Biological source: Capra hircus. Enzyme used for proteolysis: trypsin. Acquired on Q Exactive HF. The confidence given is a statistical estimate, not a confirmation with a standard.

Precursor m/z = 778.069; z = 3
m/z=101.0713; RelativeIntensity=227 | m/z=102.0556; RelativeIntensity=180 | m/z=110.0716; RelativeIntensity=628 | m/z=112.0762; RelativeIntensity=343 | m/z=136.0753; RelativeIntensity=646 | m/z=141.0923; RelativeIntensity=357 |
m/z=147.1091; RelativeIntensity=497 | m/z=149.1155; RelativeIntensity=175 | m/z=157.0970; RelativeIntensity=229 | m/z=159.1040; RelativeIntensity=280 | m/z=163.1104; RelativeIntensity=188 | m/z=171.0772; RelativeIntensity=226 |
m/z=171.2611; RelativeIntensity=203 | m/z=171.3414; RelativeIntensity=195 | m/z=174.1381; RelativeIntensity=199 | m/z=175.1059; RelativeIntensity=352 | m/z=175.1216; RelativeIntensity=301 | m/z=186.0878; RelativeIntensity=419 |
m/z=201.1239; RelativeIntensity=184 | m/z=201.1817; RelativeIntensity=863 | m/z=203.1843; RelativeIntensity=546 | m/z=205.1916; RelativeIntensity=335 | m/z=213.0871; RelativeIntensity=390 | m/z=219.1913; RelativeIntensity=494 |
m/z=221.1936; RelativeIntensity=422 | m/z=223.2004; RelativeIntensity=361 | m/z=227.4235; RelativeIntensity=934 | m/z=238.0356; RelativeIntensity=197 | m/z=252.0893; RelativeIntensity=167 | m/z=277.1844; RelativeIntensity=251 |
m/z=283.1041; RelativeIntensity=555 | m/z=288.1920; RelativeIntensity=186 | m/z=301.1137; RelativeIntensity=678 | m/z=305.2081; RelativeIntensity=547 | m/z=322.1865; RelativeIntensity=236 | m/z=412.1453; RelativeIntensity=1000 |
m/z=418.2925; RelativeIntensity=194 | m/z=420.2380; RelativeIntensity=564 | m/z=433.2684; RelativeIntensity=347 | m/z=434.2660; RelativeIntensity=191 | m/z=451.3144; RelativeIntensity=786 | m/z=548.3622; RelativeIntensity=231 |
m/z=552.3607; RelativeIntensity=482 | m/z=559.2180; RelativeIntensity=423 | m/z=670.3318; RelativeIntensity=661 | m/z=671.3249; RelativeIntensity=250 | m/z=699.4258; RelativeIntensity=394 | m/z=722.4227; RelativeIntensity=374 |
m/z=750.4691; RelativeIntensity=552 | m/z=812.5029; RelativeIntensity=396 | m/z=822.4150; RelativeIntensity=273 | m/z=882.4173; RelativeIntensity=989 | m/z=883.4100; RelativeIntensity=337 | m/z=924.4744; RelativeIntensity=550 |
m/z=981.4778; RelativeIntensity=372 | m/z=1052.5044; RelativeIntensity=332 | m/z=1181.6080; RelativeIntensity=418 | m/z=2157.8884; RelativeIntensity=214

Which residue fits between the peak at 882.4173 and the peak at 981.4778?
It works out to 99.0605, which fits valine (V) (residue mass 99.0684).

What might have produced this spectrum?
[+304.2054]-N[+0.9840]SYPDVAVGSLSDSVTIFR, almost certain

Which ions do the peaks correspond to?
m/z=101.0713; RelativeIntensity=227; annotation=unassigned | m/z=102.0556; RelativeIntensity=180; annotation=unassigned | m/z=110.0716; RelativeIntensity=628; annotation=unassigned | m/z=112.0762; RelativeIntensity=343; annotation=unassigned | m/z=136.0753; RelativeIntensity=646; annotation=imm(Y) | m/z=141.0923; RelativeIntensity=357; annotation=unassigned |
m/z=147.1091; RelativeIntensity=497; annotation=unassigned | m/z=149.1155; RelativeIntensity=175; annotation=unassigned | m/z=157.0970; RelativeIntensity=229; annotation=unassigned | m/z=159.1040; RelativeIntensity=280; annotation=unassigned | m/z=163.1104; RelativeIntensity=188; annotation=unassigned | m/z=171.0772; RelativeIntensity=226; annotation=unassigned |
m/z=171.2611; RelativeIntensity=203; annotation=unassigned | m/z=171.3414; RelativeIntensity=195; annotation=unassigned | m/z=174.1381; RelativeIntensity=199; annotation=unassigned | m/z=175.1059; RelativeIntensity=352; annotation=unassigned | m/z=175.1216; RelativeIntensity=301; annotation=y1 | m/z=186.0878; RelativeIntensity=419; annotation=unassigned |
m/z=201.1239; RelativeIntensity=184; annotation=unassigned | m/z=201.1817; RelativeIntensity=863; annotation=unassigned | m/z=203.1843; RelativeIntensity=546; annotation=unassigned | m/z=205.1916; RelativeIntensity=335; annotation=unassigned | m/z=213.0871; RelativeIntensity=390; annotation=unassigned | m/z=219.1913; RelativeIntensity=494; annotation=unassigned |
m/z=221.1936; RelativeIntensity=422; annotation=unassigned | m/z=223.2004; RelativeIntensity=361; annotation=unassigned | m/z=227.4235; RelativeIntensity=934; annotation=unassigned | m/z=238.0356; RelativeIntensity=197; annotation=unassigned | m/z=252.0893; RelativeIntensity=167; annotation=unassigned | m/z=277.1844; RelativeIntensity=251; annotation=unassigned |
m/z=283.1041; RelativeIntensity=555; annotation=unassigned | m/z=288.1920; RelativeIntensity=186; annotation=unassigned | m/z=301.1137; RelativeIntensity=678; annotation=unassigned | m/z=305.2081; RelativeIntensity=547; annotation=unassigned | m/z=322.1865; RelativeIntensity=236; annotation=y2 | m/z=412.1453; RelativeIntensity=1000; annotation=unassigned |
m/z=418.2925; RelativeIntensity=194; annotation=unassigned | m/z=420.2380; RelativeIntensity=564; annotation=b1 | m/z=433.2684; RelativeIntensity=347; annotation=unassigned | m/z=434.2660; RelativeIntensity=191; annotation=unassigned | m/z=451.3144; RelativeIntensity=786; annotation=unassigned | m/z=548.3622; RelativeIntensity=231; annotation=unassigned |
m/z=552.3607; RelativeIntensity=482; annotation=unassigned | m/z=559.2180; RelativeIntensity=423; annotation=unassigned | m/z=670.3318; RelativeIntensity=661; annotation=b3 | m/z=671.3249; RelativeIntensity=250; annotation=unassigned | m/z=699.4258; RelativeIntensity=394; annotation=unassigned | m/z=722.4227; RelativeIntensity=374; annotation=y6 |
m/z=750.4691; RelativeIntensity=552; annotation=unassigned | m/z=812.5029; RelativeIntensity=396; annotation=unassigned | m/z=822.4150; RelativeIntensity=273; annotation=unassigned | m/z=882.4173; RelativeIntensity=989; annotation=b5 | m/z=883.4100; RelativeIntensity=337; annotation=unassigned | m/z=924.4744; RelativeIntensity=550; annotation=y8 |
m/z=981.4778; RelativeIntensity=372; annotation=b6 | m/z=1052.5044; RelativeIntensity=332; annotation=b7 | m/z=1181.6080; RelativeIntensity=418; annotation=y11 | m/z=2157.8884; RelativeIntensity=214; annotation=unassigned